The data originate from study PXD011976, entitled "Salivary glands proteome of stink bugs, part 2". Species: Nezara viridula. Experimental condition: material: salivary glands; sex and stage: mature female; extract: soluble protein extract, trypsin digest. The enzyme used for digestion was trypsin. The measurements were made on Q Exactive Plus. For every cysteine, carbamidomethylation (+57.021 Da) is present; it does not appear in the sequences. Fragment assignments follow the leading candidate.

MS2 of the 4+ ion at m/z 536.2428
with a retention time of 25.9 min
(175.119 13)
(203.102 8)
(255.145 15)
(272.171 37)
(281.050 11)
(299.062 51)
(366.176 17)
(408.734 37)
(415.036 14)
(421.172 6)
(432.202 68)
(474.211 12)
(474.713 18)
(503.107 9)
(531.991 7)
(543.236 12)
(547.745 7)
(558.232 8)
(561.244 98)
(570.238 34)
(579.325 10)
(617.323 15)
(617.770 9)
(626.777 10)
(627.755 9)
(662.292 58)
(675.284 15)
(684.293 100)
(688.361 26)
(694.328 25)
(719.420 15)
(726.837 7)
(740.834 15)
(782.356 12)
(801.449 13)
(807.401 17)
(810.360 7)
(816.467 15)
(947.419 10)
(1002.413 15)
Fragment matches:
y1 +R 175.119
y2 +P 272.171
y3 +C 432.202
y4 +E 561.244
y5 +T 662.292
b3 +IDH 366.176
b8 810.360
b9 +H 947.419
b9++ 474.211
b10++ +F 547.745
b12++ +GT 626.777
b13++ +D 684.293
b14++ +L 740.834
y2-NH3 255.145
y4-H2O 543.236
b12-H2O++ 617.770
b13-H2O++ 675.284
b15-H2O++ 782.356
parent-NH3++++ 531.991
internal FGTD 421.172
Matches:
- IDHGAGCVHFGTDLTECPR (confidence 99%)
Elemental formula: C89H136N28O30S2 | Theoretical neutral mass: 2140.9419 Da | Mass error: +0.1 ppm | Intensity explained: 60% | Bond coverage: 11 of 18 | Protein: Eukaryotic translation initiation factor 3 subunit A (NEZAVI_LOCUS12718, A0A9P0HMB6) | Residues: 479-497 | Neutral mass: 2140.942 Da | Order taken from the database: I1-H3, G4-V8, G11-T12